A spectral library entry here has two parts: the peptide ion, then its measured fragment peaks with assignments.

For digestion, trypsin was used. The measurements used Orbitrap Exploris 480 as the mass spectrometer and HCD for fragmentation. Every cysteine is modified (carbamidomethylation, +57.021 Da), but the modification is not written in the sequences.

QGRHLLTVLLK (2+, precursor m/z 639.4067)
• 129.1022,41 y1-H2O
• 130.0862,26 y1-NH3
• 147.1127,63 y1
• 242.1859,9 y2-H2O
• 260.1967,52 y2
• 342.1879,9 b3
• 353.2110,17 b6 2+
• 373.2805,27 y3
• 386.2158,15
• 394.7294,53 b7-H2O 2+
• 403.7348,75 b7 2+
• 430.2650,8
• 430.7597,9
• 431.2560,11
• 435.7506,12
• 439.2716,25
• 444.2635,83 b8-H2O 2+
• 453.2688,100 b8 2+
• 472.3481,7 y4
• 495.8141,11
• 500.8058,17 b9-H2O 2+
• 501.3013,14 b9-NH3 2+
• 509.8105,46 b9 2+
• 566.3535,10 b10 2+
• 592.3326,8 b5
• 621.8895,7
• 622.3797,10
• 630.4012,28 parent-H2O 2+
• 630.8958,39 parent-NH3 2+
• 705.4156,13 b6
• 788.4523,12 b7-H2O
• 789.4462,7
• 806.4618,17 b7
• 877.5367,24 a8
• 905.5307,57 b8
• 990.6207,28 a9
• 1001.5900,6 b9-NH3
• 1018.6153,80 b9
• 1103.7045,22 a10
• 1131.6979,35 b10
How sure: firm

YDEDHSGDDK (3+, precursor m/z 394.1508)
• 129.1021,13 y1-H2O
• 130.0861,10 y1-NH3
• 136.0757,100 Imm-Y
• 147.0439,7
• 147.1126,13 y1
• 181.0605,3
• 199.0713,2
• 217.0815,8 internal DE-CO
• 225.0976,3 internal HS
• 226.1181,3
• 233.0917,4
• 244.1284,2 y2-H2O
• 245.0764,4 internal DE
• 245.1125,2 y2-NH3
• 251.1020,3 a2
• 253.0926,3 internal DH
• 262.1393,24 y2
• 279.0966,2 b2
• 329.6424,4 y6 2+
• 364.1248,2
• 378.1500,2 y7-H2O 2+
• 387.1561,3 y7 2+
• 397.1459,4 internal DHSG
• 434.1891,4 y4
• 442.6715,5 y8-H2O 2+
• 451.6776,3 y8 2+
• 469.1664,4 internal EDHS
• 497.1623,4 internal DEDH
• 500.1855,3 y9-H2O 2+
• 509.1906,10 y9 2+
• 512.1732,5
• 521.2195,11 y5
• 584.1941,3
• 623.2039,3
• 641.2152,3
• 658.2789,4 y6
• 738.2298,5
• 756.2412,11
• 773.3051,4 y7
• 871.2692,4
How sure: firm

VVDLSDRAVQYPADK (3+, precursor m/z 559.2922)
• 129.1020,13 y1-H2O
• 130.0862,8 y1-NH3
• 136.0754,15 Imm-Y
• 147.1128,19 y1
• 171.1490,71 a2
• 199.1438,17 b2
• 215.1026,5 internal VD
• 262.1396,20 y2
• 284.1245,8 internal PAD
• 314.1713,11 b3
• 412.2185,5 y4-H2O
• 430.1962,5
• 430.2294,42 y4
• 453.2383,16
• 467.2357,58
• 488.2782,7
• 501.2719,5
• 509.7802,100
• 523.7779,19
• 550.7985,5
• 551.3043,5
• 593.2977,7 y5
• 625.3128,12 y11 2+
• 657.3296,5
• 681.8541,14 y12 2+
• 704.3306,4 y6-NH3
• 730.8561,6 y13-NH3 2+
• 739.3678,51 y13 2+
• 788.9043,15 y14 2+
• 857.4529,5
• 885.4407,18
• 916.4393,12
• 933.4748,7
• 1020.5112,14
• 1046.5457,8
• 1048.5017,26
• 1119.5765,5
• 1147.5703,7
• 1216.5958,9
• 1331.6234,10
How sure: firm

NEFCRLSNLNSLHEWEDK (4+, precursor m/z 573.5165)
• 120.0808,100 Imm-F
• 129.1022,71 y1-H2O
• 130.0863,14 y1-NH3
• 132.1017,42
• 136.0758,13
• 147.1127,19 y1
• 167.0811,30
• 173.1288,8
• 199.0715,19
• 216.0978,25 a2
• 226.0819,10 b2-H2O
• 226.1183,9
• 235.1183,27
• 244.0925,11 b2
• 262.1394,33 y2
• 276.1708,17
• 279.1701,11
• 286.1552,10
• 314.1506,13
• 357.1071,8
• 411.1874,21
• 422.1855,9 y6 2+
• 522.2446,12 y8 2+
• 577.2618,16 y4
• 579.2643,12 y9 2+
• 634.0472,16
• 634.3052,15
• 667.8063,13
• 671.7415,12
• 682.9995,13
• 683.3282,20 y16 3+
• 706.3037,17 y5
• 724.3327,10
• 729.6677,10
• 778.3696,11
• 842.3589,17
• 843.3596,37 y6
• 989.4275,13
• 1021.4576,26 b8
• 1043.4783,10 y8
How sure: firm

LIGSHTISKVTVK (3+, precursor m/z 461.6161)
• 129.1022,32 y1-H2O
• 130.0863,19 y1-NH3
• 136.0757,9
• 147.1127,36 y1
• 173.1281,9 internal IS-CO
• 193.0969,15
• 199.1803,100 a2
• 199.1911,7
• 201.1234,7 internal IS
• 216.1343,7 internal SK
• 225.0978,6 internal SH
• 227.1751,12 b2
• 239.1147,5 internal HT
• 246.0985,10
• 246.1811,12 y2
• 264.1090,8 internal GSH-H2O
• 282.1199,12 internal GSH
• 292.0934,7
• 347.2291,16 y3
• 365.1573,8
• 383.1658,21 internal GSHT
• 446.2967,7 y4
• 468.2592,6
• 478.2400,8
• 489.2965,5
• 496.2520,10
• 497.8052,29 y9-H2O 2+
• 506.8107,28 y9 2+
• 550.3281,12 y10 2+
• 561.3231,6
• 569.8314,48 y11-H2O 2+
• 578.8369,79 y11 2+
• 626.3760,17 y12-H2O 2+
• 630.3828,6
• 635.3798,43 y12 2+
• 661.4240,18 y6
• 774.5071,27 y7
• 792.4365,6
• 875.5571,35 y8
• 1010.5586,6
How sure: firm